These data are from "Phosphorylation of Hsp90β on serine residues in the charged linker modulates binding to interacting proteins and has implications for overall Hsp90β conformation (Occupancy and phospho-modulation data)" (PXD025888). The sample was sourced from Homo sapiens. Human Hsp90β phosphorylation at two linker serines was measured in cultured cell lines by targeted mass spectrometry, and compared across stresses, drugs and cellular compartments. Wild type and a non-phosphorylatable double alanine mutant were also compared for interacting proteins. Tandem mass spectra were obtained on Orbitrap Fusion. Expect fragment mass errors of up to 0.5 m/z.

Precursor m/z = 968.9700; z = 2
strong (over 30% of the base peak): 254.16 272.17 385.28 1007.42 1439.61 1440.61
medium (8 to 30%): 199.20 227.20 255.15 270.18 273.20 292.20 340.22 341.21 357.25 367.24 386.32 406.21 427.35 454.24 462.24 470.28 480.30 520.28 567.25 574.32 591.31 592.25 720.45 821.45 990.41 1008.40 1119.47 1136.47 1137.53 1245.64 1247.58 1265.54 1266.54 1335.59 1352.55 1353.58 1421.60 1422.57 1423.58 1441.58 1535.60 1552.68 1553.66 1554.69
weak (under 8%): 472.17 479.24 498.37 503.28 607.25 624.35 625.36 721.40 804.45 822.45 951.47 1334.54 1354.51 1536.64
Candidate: GTILISSEEGETEANNHK[Label:13C(6)15N(2)], 0.99
Elemental formula: C73[13C]6H129N21[15N]2O33 | Calculated monoisotopic mass: 1935.9265 Da | Mass error: -0.5 ppm | Bond coverage: 12 of 17 | From protein: SUMO-activating enzyme subunit 2 (UBA2, Q9UBT2) | Species: Homo sapiens | Residues whose order the peaks leave open: G1-I3, G10-E11, T12-E13, H17-K18
Assigned peaks: 292.20 = y2, 406.21 = y3, 520.28 = y4, 591.31 = y5, 821.45 = y7, 1007.42 = y9, 1136.47 = y10, 1265.54 = y11, 1352.55 = y12, 1439.61 = y13, 1552.68 = y14, 272.17 = b3, 385.28 = b4, 498.37 = b5, 503.28 = y4-NH3, 574.32 = y5-NH3, 804.45 = y7-NH3, 990.41 = y9-NH3, 1119.47 = y10-NH3, 1247.58 = y11-H2O, 624.35 = y11-H2O++, 1334.54 = y12-H2O, 1335.59 = y12-NH3, 1421.60 = y13-H2O, 1422.57 = y13-NH3, 1535.60 = y14-NH3, 254.16 = b3-H2O, 367.24 = b4-H2O, 480.30 = b5-H2O, 567.25 = b6-H2O, 357.25 = a4, 470.28 = a5, 720.45 = y6 or y13++, 386.32 = b4 13C, 592.25 = y5 13C, 822.45 = y7 13C, 1008.40 = y9 13C, 1137.53 = y10 13C, 1266.54 = y11 13C, 1353.58 = y12 13C, 1423.58 = y13-NH3 13C, 1440.61 = y13 13C, 1536.64 = y14-NH3 13C, 1553.66 = y14 13C